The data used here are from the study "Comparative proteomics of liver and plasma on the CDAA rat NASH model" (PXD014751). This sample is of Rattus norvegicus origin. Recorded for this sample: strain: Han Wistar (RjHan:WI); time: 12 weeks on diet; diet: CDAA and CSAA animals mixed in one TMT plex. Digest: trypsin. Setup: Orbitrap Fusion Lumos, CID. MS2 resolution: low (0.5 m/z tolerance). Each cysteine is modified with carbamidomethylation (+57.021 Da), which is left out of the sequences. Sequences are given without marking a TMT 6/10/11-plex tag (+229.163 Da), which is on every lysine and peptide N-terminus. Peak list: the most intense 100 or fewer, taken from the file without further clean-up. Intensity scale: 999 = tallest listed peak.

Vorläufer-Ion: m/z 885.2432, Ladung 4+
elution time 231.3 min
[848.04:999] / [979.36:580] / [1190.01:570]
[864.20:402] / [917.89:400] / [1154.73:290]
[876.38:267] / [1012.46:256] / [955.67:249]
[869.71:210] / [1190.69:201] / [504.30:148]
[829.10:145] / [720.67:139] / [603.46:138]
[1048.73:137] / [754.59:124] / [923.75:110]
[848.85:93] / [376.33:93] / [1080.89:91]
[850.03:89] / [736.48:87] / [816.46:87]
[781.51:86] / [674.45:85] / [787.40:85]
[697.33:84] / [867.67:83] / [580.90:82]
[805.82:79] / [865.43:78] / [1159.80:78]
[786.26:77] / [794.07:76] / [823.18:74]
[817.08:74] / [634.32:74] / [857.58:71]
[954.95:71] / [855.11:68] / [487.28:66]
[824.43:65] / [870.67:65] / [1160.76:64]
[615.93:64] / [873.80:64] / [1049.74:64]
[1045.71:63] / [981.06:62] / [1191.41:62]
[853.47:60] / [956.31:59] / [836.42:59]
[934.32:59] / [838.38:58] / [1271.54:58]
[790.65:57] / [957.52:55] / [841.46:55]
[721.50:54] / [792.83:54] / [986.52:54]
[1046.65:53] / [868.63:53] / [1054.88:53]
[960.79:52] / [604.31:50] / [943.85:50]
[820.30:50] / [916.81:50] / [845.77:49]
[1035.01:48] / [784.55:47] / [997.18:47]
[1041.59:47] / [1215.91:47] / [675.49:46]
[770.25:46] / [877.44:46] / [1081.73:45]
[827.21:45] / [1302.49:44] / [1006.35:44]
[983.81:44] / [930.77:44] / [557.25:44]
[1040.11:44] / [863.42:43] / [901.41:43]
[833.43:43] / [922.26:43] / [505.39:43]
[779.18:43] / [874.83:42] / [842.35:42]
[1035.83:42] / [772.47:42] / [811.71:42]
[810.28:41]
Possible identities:
1) AGLSLKDM[+15.9949]DLIDVN[+0.9840]EAFAPQFLAVQK - 0.85
PTMs: oxidation on M8 and deamidation on N14
Chemical formula: C152[13C]12H264N33[15N]3O47S
Calculated mass: 3536.9409 Da
Error: +0.8 ppm
Protein's organism: Rattus norvegicus
Observed mass: 3536.944 Da
Stretches of unproven order: A1-I11, D12-V13, N14-F17, P19-F21
Fragment matches: {"376.33": "y_1", "504.30": "y_2", "603.46": "y_3", "674.45": "y_4", "787.40": "y_5", "1159.80": "y_8", "816.46": "b_11(2+)", "923.75": "b_13(2+)", "1154.73": "b_17(2+)", "1190.01": "b_18(2+)", "505.39": "y_2 M+1", "604.31": "y_3 M+1", "675.49": "y_4 M+1", "1160.76": "y_8 M+1"}